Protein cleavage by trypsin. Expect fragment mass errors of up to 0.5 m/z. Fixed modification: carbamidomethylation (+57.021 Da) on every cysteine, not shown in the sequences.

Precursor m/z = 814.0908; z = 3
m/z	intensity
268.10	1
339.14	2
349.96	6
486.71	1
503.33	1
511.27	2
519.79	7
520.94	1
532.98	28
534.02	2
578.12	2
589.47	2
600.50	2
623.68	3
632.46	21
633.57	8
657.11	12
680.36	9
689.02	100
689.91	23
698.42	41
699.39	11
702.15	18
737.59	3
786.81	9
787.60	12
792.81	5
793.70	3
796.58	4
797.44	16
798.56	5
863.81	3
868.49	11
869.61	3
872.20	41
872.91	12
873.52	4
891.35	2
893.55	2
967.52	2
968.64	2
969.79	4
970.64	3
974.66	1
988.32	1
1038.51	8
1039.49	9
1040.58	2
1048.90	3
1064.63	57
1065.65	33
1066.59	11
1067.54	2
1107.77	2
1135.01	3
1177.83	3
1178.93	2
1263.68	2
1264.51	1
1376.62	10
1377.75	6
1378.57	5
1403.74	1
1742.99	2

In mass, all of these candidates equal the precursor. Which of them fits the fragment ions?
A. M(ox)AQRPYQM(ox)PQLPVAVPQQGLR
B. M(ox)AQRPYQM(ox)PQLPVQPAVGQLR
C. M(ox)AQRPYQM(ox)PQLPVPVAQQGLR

It is A, M(ox)AQRPYQM(ox)PQLPVAVPQQGLR. The b and y ion matches total 26 for A, 20 for B and 21 for C.

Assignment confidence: 0.99
Labelled peaks: 349.96 is y6++; 503.33 is b4; 519.79 is b8++; 532.98 is y10++; 632.46 is b10++; 689.02 is b11++; 698.42 is y6; 699.39 is y6 iso1; 702.15 is y13++; 737.59 is b12++; 786.81 is b13++; 797.44 is y7; 798.56 is y7 iso1; 868.49 is y8; 869.61 is y8 iso1; 872.20 is b15++; 873.52 is b7-H2O; 891.35 is b7; 967.52 is y9; 969.79 is y17++; 1038.51 is b8; 1039.49 is b18-H2O++; 1064.63 is y10; 1065.65 is y10 iso1; 1177.83 is y11; 1178.93 is y11 iso1; 1263.68 is b10; 1264.51 is b10 iso1; 1376.62 is b11; 1377.75 is b11 iso1; 1742.99 is b15